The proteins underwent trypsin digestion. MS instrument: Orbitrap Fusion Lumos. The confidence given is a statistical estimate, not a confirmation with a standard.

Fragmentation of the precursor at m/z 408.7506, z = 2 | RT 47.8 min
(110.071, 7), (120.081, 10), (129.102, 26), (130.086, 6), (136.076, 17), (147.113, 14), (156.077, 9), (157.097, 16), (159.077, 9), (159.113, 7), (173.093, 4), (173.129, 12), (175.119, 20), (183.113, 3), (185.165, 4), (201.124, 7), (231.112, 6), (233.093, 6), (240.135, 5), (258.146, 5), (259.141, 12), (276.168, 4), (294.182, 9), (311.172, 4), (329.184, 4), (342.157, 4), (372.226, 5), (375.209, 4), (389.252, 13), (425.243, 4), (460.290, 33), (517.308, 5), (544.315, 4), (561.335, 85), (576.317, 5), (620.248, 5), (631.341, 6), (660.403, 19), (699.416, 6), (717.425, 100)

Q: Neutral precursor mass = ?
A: With 1.00728 as the proton mass, (m/z − 1.00728) × 2 = 815.487 Da.

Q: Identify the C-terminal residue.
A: R, that is, arginine.

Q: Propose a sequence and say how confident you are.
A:
1. VGVTALTR - 99%

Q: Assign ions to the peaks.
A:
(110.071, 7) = ?, (120.081, 10) = ?, (129.102, 26) = a2, (130.086, 6) = ?, (136.076, 17) = ?, (147.113, 14) = ?, (156.077, 9) = ?, (157.097, 16) = b2, (159.077, 9) = ?, (159.113, 7) = ?, (173.093, 4) = internal TA, (173.129, 12) = internal VT-28, (175.119, 20) = y1, (183.113, 3) = internal VT-18, (185.165, 4) = ?, (201.124, 7) = internal VT, (231.112, 6) = ?, (233.093, 6) = ?, (240.135, 5) = internal GVT-18, (258.146, 5) = internal GVT, (259.141, 12) = y2-17, (276.168, 4) = y2, (294.182, 9) = ?, (311.172, 4) = ?, (329.184, 4) = internal GVTA, (342.157, 4) = ?, (372.226, 5) = y3-17, (375.209, 4) = ?, (389.252, 13) = y3, (425.243, 4) = ?, (460.290, 33) = y4, (517.308, 5) = ?, (544.315, 4) = y5-17, (561.335, 85) = y5, (576.317, 5) = ?, (620.248, 5) = ?, (631.341, 6) = ?, (660.403, 19) = y6, (699.416, 6) = y7-18, (717.425, 100) = y7

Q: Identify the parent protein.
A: carbonyl reductase (NADPH) (g.25382, A0A1B6EX40, Cuerna arida), residues 197 to 204.

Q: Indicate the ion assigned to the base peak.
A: m/z 717.425 is due to y7, that is, the last 7 residues (GVTALTR), charge 1+.